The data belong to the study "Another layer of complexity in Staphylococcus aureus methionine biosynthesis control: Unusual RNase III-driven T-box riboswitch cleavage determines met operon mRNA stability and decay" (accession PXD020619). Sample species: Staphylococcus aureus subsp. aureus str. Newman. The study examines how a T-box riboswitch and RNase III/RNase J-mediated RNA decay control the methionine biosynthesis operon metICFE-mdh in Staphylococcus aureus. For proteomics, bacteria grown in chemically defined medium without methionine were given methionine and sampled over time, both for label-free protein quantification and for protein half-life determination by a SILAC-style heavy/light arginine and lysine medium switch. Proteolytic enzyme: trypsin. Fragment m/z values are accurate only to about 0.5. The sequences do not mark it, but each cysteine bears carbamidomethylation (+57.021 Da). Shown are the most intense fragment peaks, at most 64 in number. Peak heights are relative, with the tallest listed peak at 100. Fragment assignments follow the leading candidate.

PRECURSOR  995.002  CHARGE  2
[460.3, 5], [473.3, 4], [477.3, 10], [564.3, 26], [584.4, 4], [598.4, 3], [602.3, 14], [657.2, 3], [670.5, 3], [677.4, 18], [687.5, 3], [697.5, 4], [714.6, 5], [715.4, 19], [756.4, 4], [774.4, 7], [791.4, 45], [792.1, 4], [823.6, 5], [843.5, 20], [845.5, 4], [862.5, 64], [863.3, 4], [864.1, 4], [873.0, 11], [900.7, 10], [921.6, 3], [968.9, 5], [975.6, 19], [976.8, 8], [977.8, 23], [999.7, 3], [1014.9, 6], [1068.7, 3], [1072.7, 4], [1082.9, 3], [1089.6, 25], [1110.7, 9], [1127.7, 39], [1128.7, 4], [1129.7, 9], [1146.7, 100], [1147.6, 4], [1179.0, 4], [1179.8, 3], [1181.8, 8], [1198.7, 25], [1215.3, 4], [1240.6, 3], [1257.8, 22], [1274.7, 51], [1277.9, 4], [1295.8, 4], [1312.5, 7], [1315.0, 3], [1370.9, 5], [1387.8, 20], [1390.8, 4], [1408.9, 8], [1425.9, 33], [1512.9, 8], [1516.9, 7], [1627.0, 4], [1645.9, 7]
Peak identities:
mz,ion
460.3,y4-NH3
473.3,b4
477.3,y4
564.3,y5
584.4,b5-H2O
602.3,b5
677.4,y6
687.5,a6
697.5,b6-H2O
715.4,b6
774.4,y7-NH3
791.4,y7
823.6,y15 2+
843.5,b7
845.5,y8-NH3
862.5,y8
873.0,y16 2+
975.6,y9
1089.6,y10
1110.7,b10-NH3
1127.7,b10
1129.7,y11-NH3
1146.7,y11
1147.6,y11 iso1
1181.8,b11-NH3
1198.7,b11
1257.8,y12-NH3
1274.7,y12
1295.8,b12-NH3
1387.8,y13
1408.9,b13-NH3
1425.9,b13
1512.9,b14
1516.9,y14
1627.0,b15
1645.9,y15
Proposed sequence: MIVEEIQGNIANLSNSEK (0.99)
Theoretical neutral mass: 1987.9885 Da; Protein: Urease accessory protein UreE (ureE, A6QJD1); Location: 1-18; Observed mass: 1987.989 Da; Stretches of unproven order: M1-I2, S16-K18